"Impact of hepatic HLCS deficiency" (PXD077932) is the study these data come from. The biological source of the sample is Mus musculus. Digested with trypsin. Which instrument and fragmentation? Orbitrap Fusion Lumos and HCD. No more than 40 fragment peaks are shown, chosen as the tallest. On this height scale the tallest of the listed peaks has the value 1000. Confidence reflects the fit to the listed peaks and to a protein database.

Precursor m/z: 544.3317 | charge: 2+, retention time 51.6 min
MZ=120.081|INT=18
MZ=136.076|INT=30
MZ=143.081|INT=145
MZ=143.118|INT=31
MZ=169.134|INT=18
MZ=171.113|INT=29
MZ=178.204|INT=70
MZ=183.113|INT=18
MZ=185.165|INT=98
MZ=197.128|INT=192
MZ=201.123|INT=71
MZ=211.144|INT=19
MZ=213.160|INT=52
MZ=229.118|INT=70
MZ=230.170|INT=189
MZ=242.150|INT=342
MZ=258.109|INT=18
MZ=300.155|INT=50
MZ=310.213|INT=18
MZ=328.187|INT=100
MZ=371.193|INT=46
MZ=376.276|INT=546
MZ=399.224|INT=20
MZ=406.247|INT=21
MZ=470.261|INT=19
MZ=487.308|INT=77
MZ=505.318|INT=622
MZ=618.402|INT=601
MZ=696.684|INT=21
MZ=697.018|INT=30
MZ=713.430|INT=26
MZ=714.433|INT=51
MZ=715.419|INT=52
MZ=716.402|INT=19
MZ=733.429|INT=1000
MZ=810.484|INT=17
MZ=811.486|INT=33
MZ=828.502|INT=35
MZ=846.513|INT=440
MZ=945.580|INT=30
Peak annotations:
376.276	y1
505.318	y2
618.402	y3
733.429	y4
846.513	y5
945.580	y6
143.081	b2
242.150	b3
470.261	b5
487.308	y2-H2O
715.419	y4-H2O
716.402	y4-NH3
828.502	y5-H2O
143.118	internal AV-CO
171.113	internal AV
185.165	internal VL-CO
201.123	internal LD-CO
213.160	internal VL
229.118	internal LD
328.187	internal VLD
399.224	internal AVLD
230.170	intact tag
Top hit: AAVLDLEK[+229.1629] - very high, 99%
Calculated mass: 1086.6488 Da
Precursor error: +0.1 ppm
Matched intensity: 87%
Cleavages seen: 6 of 7
From protein: Early endosome antigen 1 (Eea1, Q8BL66)
Species: Mus musculus